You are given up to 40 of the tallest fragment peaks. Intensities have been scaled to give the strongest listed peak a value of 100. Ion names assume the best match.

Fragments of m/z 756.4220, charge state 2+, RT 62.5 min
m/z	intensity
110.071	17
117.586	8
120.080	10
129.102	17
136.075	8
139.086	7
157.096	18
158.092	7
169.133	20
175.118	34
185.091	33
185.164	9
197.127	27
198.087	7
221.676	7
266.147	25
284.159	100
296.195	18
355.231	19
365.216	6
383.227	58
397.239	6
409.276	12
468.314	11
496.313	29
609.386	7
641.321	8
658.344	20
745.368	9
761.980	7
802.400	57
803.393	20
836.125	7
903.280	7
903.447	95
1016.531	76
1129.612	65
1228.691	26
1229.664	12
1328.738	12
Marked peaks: y1 at 175.118 | y6 at 658.344 | y8 at 802.400 | y9 at 903.447 | y10 at 1016.531 | y11 at 1129.612 | y12 at 1228.691 | b2 at 185.091 | b3 at 284.159 | b4 at 383.227 | b5 at 496.313 | y1-NH3 at 158.092 | y6-NH3 at 641.321 | b3-H2O at 266.147 | b4-H2O at 365.216 | a2 at 157.096 | a4 at 355.231 | a5 at 468.314 | int PV-CO at 169.133 | int PV at 197.127 | int PVV at 296.195 | int PVVL at 409.276
Likeliest peptide: SPVVLLTGSPGLSER
Posterior probability: 0.99
Other candidates: n/a
Chemical formula: C66H114N18O22; Intensity explained: 81%; Cleavages seen: 8 of 14; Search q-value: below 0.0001; Protein's organism: Nitrospira moscoviensis; Neutral mass: 1510.829 Da

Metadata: The biological source of the sample is Nitrospira moscoviensis. Experimental condition: run type: fraction series; strain: M-1; genome: NZ_CP011801.1; material: cells; medium: NOB mineral salts medium with nitrite; setting: membrane bioreactor, steady state; extract: soluble protein fraction, high pH reversed-phase fractionated; fraction: high pH fraction 6. The digesting enzyme was trypsin. Instrument for these spectra: Q Exactive.